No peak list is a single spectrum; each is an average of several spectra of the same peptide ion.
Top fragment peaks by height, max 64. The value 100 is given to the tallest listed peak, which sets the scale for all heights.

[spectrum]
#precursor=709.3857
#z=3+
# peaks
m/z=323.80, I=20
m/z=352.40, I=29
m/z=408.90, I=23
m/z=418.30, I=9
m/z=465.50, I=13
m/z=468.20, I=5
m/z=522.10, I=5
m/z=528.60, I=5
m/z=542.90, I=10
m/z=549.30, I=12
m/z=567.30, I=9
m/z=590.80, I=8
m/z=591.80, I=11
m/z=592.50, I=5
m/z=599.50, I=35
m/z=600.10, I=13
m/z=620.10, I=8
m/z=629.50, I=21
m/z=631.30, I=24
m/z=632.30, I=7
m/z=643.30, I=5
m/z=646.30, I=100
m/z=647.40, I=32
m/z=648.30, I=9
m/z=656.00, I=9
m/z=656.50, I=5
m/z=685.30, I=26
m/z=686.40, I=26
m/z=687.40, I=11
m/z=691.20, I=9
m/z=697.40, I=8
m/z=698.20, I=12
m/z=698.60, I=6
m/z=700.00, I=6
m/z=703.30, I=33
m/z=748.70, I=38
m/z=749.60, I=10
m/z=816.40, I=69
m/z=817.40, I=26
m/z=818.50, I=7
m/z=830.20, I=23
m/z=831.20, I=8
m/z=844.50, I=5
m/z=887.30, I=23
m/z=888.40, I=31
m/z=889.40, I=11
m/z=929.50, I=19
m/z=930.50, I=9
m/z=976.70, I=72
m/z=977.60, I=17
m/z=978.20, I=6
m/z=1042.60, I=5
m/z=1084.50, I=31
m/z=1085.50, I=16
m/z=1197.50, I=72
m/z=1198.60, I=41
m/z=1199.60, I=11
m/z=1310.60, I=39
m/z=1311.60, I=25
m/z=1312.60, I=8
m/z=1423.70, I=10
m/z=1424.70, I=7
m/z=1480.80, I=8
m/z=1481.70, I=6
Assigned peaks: {"y3": 418.30, "y4": 549.30, "y5": 646.30, "y5++": 323.80, "y6": 703.30, "y6++": 352.40, "y7": 816.40, "y7++": 408.90, "y8": 929.50, "y9": 1042.60, "y9++": 522.10, "y11++": 620.10, "y12++": 698.20, "y13++": 748.70, "y14++": 830.20, "y15++": 887.30, "y15+++": 591.80, "y16+++": 629.50, "b4": 468.20, "b5": 631.30, "b7": 888.40, "b9": 1084.50, "b9++": 542.90, "b10": 1197.50, "b10++": 599.50, "b11": 1310.60, "b11++": 656.00, "b12": 1423.70, "b13": 1480.80, "b17++": 976.70, "y6-H2O": 685.30, "y8++ or y12+++": 465.50, "b10-NH3++ or b10-H2O++": 590.80, "b5 isotope": 632.30, "y5 isotope": 647.40, "y7 isotope": 817.40, "b7 isotope": 889.40, "y8 isotope": 930.50, "b9 isotope": 1085.50, "b10 isotope": 1198.60, "b11 isotope": 1311.60, "b12 isotope": 1424.70, "b13 isotope": 1481.70}
Ranked matches:
#1 Q(pyro)EINYTRPVIILGPMKDR | 99%
Molecular formula: C95H156N26O27S
Calculated mass: 2125.1354 Da
Bond coverage: 14 of 17
From protein: Disks large homolog 2 (Dlg2, Q63622)
Position in protein: 657-674
Organism: Rattus norvegicus
Order not shown by the fragments: Q1-E2, P8-V9, K16-D17

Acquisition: This one is from Rattus norvegicus. Peptide fragmentation: CID. Fragments were measured at unit resolution, so match them within 0.5 m/z.